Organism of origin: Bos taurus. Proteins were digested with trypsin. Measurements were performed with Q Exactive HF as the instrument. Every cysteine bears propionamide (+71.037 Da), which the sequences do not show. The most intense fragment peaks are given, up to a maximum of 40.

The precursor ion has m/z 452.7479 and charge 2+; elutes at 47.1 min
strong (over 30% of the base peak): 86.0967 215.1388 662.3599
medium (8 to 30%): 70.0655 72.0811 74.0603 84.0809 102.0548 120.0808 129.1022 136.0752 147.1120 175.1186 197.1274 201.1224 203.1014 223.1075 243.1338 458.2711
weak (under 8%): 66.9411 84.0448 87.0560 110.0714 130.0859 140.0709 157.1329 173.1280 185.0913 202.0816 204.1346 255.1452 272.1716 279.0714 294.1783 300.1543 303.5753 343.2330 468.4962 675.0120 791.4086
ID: LEGFSVPR, probability 0.99
Modified residues: none | Chemical formula: C41H65N11O12 | Backbone bonds with an ion: 6 of 7 | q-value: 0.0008 | Order taken from the database: S5-V6
Fragment matches:
imm. P: 70.0655
imm. V: 72.0811
imm. E-H2O: 84.0448
imm. L/I: 86.0967
imm. E: 102.0548
imm. F: 120.0808
y1: 175.1186
int. VP: 197.1274
a2: 215.1388
b2: 243.1338
y2-NH3: 255.1452
y2: 272.1716
b3: 300.1543
y4: 458.2711
y6: 662.3599
y7: 791.4086